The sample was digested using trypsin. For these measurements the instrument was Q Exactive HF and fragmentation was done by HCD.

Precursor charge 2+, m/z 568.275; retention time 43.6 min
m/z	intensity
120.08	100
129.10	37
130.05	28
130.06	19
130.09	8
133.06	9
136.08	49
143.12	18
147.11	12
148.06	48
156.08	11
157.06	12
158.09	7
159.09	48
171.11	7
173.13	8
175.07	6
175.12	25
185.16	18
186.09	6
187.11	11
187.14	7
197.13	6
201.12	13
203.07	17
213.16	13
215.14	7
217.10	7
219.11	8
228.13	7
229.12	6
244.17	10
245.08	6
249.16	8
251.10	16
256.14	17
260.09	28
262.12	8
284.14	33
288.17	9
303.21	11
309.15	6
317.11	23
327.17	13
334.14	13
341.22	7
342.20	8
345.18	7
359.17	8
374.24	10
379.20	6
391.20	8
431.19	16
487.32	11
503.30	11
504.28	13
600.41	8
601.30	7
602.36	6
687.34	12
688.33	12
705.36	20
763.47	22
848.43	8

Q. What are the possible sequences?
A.
  KFDLNSPWE (confidence 0.99)

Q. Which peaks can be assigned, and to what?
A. {"immonium F": 120.08, "y1": 148.06, "immonium W": 159.09, "y1-H2O": 130.05, "b6": 705.36, "y3": 431.19, "b4": 504.28, "y2": 334.14, "b6-H2O": 687.34, "b6-NH3": 688.33, "b3": 391.20, "b5-NH3": 601.30}

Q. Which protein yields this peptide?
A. NADH dehydrogenase [ubiquinone] iron-sulfur protein 3, mitochondrial (Ndufs3, Q9DCT2), residues 231 to 239.

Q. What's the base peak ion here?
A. The ion immonium F gives the peak at m/z 120.08; it corresponds to the immonium ion of phenylalanine.